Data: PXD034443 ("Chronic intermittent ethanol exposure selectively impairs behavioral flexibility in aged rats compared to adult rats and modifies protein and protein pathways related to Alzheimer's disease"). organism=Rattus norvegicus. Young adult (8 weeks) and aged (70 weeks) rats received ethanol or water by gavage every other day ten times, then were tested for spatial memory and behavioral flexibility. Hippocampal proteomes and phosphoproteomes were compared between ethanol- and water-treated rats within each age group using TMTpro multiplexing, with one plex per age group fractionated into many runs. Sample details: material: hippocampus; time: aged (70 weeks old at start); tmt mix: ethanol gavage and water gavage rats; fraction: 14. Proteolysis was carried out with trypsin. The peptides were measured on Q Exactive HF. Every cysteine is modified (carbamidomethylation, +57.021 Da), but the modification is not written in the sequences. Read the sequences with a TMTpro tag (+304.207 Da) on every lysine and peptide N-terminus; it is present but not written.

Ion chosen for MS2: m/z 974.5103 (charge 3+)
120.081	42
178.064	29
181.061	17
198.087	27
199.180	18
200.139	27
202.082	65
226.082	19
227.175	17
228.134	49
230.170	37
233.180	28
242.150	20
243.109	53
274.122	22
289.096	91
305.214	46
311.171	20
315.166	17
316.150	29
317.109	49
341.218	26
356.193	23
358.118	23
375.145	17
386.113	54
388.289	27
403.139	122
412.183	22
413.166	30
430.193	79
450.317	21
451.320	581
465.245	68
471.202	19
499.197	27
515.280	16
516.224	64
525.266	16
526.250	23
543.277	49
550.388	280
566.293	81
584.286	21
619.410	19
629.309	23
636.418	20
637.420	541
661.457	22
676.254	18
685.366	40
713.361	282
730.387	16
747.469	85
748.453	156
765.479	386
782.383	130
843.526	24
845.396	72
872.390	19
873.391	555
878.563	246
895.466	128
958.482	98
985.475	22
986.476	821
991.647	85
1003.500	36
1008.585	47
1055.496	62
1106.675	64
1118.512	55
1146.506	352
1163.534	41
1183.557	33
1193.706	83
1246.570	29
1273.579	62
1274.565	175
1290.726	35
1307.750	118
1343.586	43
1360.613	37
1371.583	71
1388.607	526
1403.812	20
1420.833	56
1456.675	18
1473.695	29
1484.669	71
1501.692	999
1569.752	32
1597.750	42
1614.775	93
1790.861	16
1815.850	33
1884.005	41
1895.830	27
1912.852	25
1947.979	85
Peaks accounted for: y(1) +K 451.320 | y(2) +V 550.388 | y(3) +S 637.420 | y(4) +Q 765.479 | y(5) +L 878.563 | y(6) +L 991.647 | y(7) +D 1106.675 | y(8) +S 1193.706 | y(9) +N 1307.750 | y(10) +L 1420.833 | b(1) +C 465.245 | b(2) +T 566.293 | b(3) +F 713.361 | b(4) +C 873.391 | b(5) +I 986.476 | b(6) +C 1146.506 | b(7) +Q 1274.565 | b(8) +N 1388.607 | b(9) +L 1501.692 | b(10) +L 1614.775 | b(12) +NS 1815.850 | y(3)-18 619.410 | y(4)-18 747.469 | y(4)-17 748.453 | y(9)-17 1290.726 | y(10)-17 1403.812 | b(8)-17 1371.583 | b(9)-17 1484.669 | b(10)-17 1597.750 | b(13)-18 1912.852 | a(3) 685.366 | a(4) 845.396 | a(5) 958.482 | a(6) 1118.512 | a(7) 1246.570 | a(8) 1360.613 | a(9) 1473.695 | internal-LL-28 199.180 | internal-NL-28 200.139 | internal-NS 202.082 | internal-LL 227.175 | internal-NL 228.134 | internal-LQ 242.150 | internal-QN 243.109 | internal-CI 274.122 | internal-CQ 289.096 | internal-LNS 315.166 | internal-SDL 316.150 | internal-NSD 317.109 | internal-NLL 341.218 | internal-QNL 356.193 | internal-CQN 403.139 | internal-LNSD 430.193 | internal-ICQN 516.224 | imm F 120.081 | whole tag 305.214
Shortlist:
* CTFCICQNLLNSDLLQSVK: 99%
PTMs: only the fixed ones; Molecular formula: C113[13C]14H211N29[15N]4O38S3; Precursor mass error: -0.5 ppm; Protein's organism: Rattus norvegicus